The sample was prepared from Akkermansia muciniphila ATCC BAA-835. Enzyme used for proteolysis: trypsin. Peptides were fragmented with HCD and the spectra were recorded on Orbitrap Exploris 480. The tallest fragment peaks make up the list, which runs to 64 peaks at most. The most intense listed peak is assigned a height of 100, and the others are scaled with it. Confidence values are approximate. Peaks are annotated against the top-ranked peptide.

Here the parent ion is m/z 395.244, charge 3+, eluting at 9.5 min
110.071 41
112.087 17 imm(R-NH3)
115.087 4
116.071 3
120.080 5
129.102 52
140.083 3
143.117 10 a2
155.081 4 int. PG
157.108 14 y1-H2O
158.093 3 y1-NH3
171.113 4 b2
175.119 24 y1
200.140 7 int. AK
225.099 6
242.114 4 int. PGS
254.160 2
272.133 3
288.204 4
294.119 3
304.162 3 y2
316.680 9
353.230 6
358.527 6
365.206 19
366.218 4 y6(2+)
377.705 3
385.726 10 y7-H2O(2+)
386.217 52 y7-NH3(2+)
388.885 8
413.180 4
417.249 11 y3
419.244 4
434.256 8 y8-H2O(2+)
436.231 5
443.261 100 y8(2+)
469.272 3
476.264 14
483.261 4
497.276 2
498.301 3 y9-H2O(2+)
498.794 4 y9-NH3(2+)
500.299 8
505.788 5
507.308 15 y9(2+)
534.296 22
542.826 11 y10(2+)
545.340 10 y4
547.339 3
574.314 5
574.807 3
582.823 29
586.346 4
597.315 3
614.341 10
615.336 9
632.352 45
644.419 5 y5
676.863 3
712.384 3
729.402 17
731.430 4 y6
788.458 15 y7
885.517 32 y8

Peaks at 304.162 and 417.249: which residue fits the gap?
Observed difference: 113.087. Matching residue: leucine or isoleucine (L/I). Residue mass: 113.084.

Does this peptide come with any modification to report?
No.

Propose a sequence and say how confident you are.
1) VAKPGSVKLER, probability 0.99

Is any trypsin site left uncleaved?
No cut occurred after K8, so the count is 1.

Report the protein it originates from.
Anthranilate synthase (Amuc_1531, B2ULG5), residues 317 to 327.

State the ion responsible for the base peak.
The peak at m/z 443.261 is y8(2+): the last 8 residues (PGSVKLER), charge 2+.

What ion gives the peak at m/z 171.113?
m/z 171.113 is identified as b2, representing the first 2 residues (VA), charge 1+.